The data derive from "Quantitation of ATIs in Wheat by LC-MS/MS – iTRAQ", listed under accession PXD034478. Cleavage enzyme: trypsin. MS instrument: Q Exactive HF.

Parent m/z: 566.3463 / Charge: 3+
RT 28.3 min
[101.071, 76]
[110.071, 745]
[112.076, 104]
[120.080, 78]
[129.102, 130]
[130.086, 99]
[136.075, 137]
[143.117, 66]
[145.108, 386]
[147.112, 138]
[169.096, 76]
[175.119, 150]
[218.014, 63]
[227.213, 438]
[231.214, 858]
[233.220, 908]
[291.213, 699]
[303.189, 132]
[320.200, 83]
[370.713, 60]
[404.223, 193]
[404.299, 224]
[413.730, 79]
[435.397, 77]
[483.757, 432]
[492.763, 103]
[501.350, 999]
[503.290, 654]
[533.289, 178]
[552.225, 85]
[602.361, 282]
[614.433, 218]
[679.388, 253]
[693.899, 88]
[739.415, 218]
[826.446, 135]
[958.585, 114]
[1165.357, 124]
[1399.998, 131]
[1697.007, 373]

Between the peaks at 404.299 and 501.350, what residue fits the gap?
The observed gap, 97.051, agrees with the residue mass of proline (P), 97.053.

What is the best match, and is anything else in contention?
(itraq4)-STAVVHSGTVLPIK(itraq4)
Probability: 99%

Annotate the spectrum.
291.213 = y(1) +K(itraq4) | 404.299 = y(2) +I | 501.350 = y(3) +P | 614.433 = y(4) +L | 404.223 = b(3) +(itraq4)-STA | 503.290 = b(4) +V | 602.361 = b(5) +V | 739.415 = b(6) +H | 826.446 = b(7) +S | 413.730 = b(7)^2 | 492.763 = b(9)^2 +GT | 483.757 = b(9)-18^2 | 533.289 = b(10)-18^2 | 1697.007 = parent | 110.071 = imm(H) | 145.108 = cleaved tag

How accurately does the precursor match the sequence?
Since the calculated m/z is 566.3448, the error works out to +2.6 ppm.

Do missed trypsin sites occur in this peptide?
No, none.